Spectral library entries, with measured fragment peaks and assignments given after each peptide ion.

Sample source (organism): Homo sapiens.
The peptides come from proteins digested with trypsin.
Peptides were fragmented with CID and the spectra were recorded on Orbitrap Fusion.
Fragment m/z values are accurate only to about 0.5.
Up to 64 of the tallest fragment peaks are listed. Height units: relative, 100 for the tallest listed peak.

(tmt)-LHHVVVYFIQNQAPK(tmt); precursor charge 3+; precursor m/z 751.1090
[
376.23 | 8 = y1
448.11 | 37
457.79 | 5
472.42 | 6
473.26 | 47 = y2
474.20 | 10 = y2 isotope
539.19 | 7
544.26 | 17 = y3
545.31 | 5 = y3 isotope
548.03 | 5
599.61 | 11
613.07 | 14 = b8++
625.85 | 4
635.20 | 4
636.11 | 4
650.32 | 10
654.82 | 11
656.04 | 4
660.67 | 4
669.64 | 21 = b9++ or y9++
672.24 | 7
673.33 | 4
675.70 | 9
679.65 | 16
681.00 | 6
685.21 | 4
697.22 | 5
702.33 | 8
704.75 | 4
706.97 | 5
715.25 | 6
716.13 | 7
718.10 | 9
719.47 | 35
721.88 | 5
724.24 | 16
726.52 | 5
730.04 | 65
731.73 | 5
733.69 | 57 = b10++
735.87 | 15
737.23 | 8
738.63 | 8
739.67 | 11
740.64 | 10
742.23 | 9
779.26 | 6
782.15 | 5
786.42 | 8 = y5
790.30 | 8
791.13 | 7
799.81 | 4
840.64 | 6
845.97 | 4
854.28 | 14 = b12++
855.04 | 25
881.25 | 8
882.07 | 15
890.32 | 100 = b13++
898.36 | 4
907.13 | 4
914.38 | 6
915.47 | 4
938.45 | 6
]
Chance of being right: 99%

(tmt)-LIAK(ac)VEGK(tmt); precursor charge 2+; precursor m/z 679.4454
[
230.32 | 11
376.39 | 41 = y1
427.18 | 10
433.33 | 14 = y2
473.28 | 11
489.33 | 13
507.43 | 19
531.18 | 10
542.14 | 11
543.01 | 14
554.29 | 56
562.34 | 18 = y3
573.13 | 9
574.93 | 10
578.34 | 10
581.71 | 12
587.46 | 24
590.78 | 10
591.88 | 10
597.31 | 10
600.69 | 32
601.47 | 36
602.54 | 13
605.12 | 21
613.82 | 12
625.59 | 25
629.98 | 25
633.48 | 12
635.21 | 34
636.32 | 11
638.45 | 14
641.01 | 15
643.11 | 24
644.13 | 18
646.19 | 18
647.48 | 48
648.84 | 20
650.71 | 10
652.17 | 33
653.09 | 12
654.55 | 18
655.58 | 16
656.69 | 13
658.10 | 70
659.27 | 36
661.39 | 100 = y4
663.31 | 64
664.76 | 21
665.79 | 13
666.91 | 33
667.79 | 37
668.84 | 15
670.42 | 46 = prec-H2O++
691.85 | 18
747.17 | 12
756.60 | 12
765.38 | 35
780.40 | 12
817.31 | 19
818.39 | 13
830.59 | 14
831.49 | 14
902.49 | 14 = y6
1015.78 | 12 = y7
]
Chance of being right: 99%